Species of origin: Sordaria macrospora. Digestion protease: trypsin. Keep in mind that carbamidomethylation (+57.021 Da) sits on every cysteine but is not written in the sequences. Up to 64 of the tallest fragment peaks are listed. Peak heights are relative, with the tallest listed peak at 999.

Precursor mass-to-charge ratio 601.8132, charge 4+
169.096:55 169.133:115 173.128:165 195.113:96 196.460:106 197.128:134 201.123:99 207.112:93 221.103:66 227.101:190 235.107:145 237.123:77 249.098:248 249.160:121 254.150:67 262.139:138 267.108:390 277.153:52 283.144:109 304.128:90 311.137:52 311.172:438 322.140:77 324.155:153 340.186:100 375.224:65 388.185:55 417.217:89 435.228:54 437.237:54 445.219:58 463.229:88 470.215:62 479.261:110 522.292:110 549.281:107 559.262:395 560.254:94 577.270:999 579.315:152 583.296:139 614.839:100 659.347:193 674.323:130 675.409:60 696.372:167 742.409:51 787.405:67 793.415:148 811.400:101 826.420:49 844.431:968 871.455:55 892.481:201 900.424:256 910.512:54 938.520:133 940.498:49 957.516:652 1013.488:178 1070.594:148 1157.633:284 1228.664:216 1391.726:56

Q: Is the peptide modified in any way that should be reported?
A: Nope.

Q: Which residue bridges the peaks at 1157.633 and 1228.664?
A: The gap comes to 71.031. The residue that fits is alanine (A), residue mass 71.037.

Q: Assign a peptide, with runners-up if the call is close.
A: EHPVNPPELYASILGQHFLDK
Conf.: 0.99
Other candidates: n/a

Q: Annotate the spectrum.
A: int. PV-CO at 169.13 | int. SI-CO at 173.13 | int. PP at 195.11 | int. PV at 197.13 | int. SI at 201.12 | int. YA-CO at 207.11 | int. PE at 227.10 | int. YA at 235.11 | b2-H2O at 249.10 | int. LY-CO at 249.16 | y2 at 262.14 | b2 at 267.11 | int. LY at 277.15 | int. YAS-H2O at 304.13 | int. PVN at 311.17 | int. YAS at 322.14 | int. PPE at 324.16 | int. PEL at 340.19 | y3 at 375.22 | int. PPEL at 437.24 | b4-H2O at 445.22 | b4 at 463.23 | int. GQHF at 470.22 | y8 2+ at 479.26 | y4 at 522.29 | b5-H2O at 559.26 | b5-NH3 at 560.25 | b5 at 577.27 | y10 2+ at 579.32 | y11 2+ at 614.84 | y5 at 659.35 | b6 at 674.32 | y12 2+ at 696.37 | y6 at 787.41 | y7-H2O at 826.42 | y7 at 844.43 | b8 at 900.42 | y8-NH3 at 940.50 | y8 at 957.52 | b9 at 1013.49 | y9 at 1070.59 | y10 at 1157.63 | y11 at 1228.66 | y12 at 1391.73

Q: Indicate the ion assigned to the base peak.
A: Ion: b5. m/z: 577.270. Corresponds to the first 5 residues (EHPVN), charge 1+.

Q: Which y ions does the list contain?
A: y2, y3, y4, y5, y6, y7, y8, y9, y10, y11 and y12.

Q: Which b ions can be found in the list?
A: b2, b4, b5, b6, b8 and b9.

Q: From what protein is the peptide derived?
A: Uricase (SMACR_02127, A0A8S8ZWE1), residues 84 to 104.